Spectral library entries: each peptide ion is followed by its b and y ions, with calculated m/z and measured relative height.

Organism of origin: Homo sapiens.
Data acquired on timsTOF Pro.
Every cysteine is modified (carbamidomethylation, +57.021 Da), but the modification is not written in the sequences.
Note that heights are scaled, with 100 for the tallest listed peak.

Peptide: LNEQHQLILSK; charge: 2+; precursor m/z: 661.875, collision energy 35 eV
228.13 33 b2
234.14 26 y2
347.23 69 y3
357.18 49 b3
460.31 26 y4
485.24 23 b4
573.40 41 y5
622.29 51 b5
701.46 49 y6
750.35 46 b6
838.51 46 y7
863.44 60 b7
966.57 10 y8
976.52 100 b8
1089.61 28 b9
1095.62 28 y9
1176.64 5 b10
1209.66 18 y10

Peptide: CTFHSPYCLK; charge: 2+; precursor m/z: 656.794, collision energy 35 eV
260.20 32 y2
262.09 33 b2
409.15 27 b3
420.23 100 y3
546.21 16 b4
583.29 24 y4
633.24 54 b5
680.34 59 y5
730.30 18 b6
767.38 56 y6
893.36 32 b7
904.43 35 y7
1051.50 35 y8
1053.39 11 b8
1166.48 28 b9

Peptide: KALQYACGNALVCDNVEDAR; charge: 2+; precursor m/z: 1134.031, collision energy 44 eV
246.16 100 y2
313.22 48 b3
490.23 10 y4
604.35 24 b5
675.38 55 b6
835.41 42 b7
978.39 51 y8
1077.46 11 y9
1289.67 10 b12
1564.72 10 b14

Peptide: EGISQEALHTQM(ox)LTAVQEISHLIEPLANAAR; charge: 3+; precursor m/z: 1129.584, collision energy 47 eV
300.16 25 b3
502.27 48 y5
602.84 70 y11++
646.36 41 y12++
712.41 100 y7
715.33 20 b7
828.41 50 b8
841.45 72 y8
863.43 47 b16++
954.54 12 y9
965.47 42 b9
991.98 13 b18++
1023.57 51 y19++
1066.52 22 b10
1067.62 33 y10
1204.68 31 y11
1217.11 21 b22++
1273.65 54 b23++
1280.17 93 y23++
1291.71 37 y12

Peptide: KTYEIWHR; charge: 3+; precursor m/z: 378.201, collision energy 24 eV
312.18 49 y2
393.21 36 b3
498.26 100 y3
502.75 52 y7++
522.26 18 b4
611.34 52 y4
635.34 40 b5
740.38 77 y5
903.45 17 y6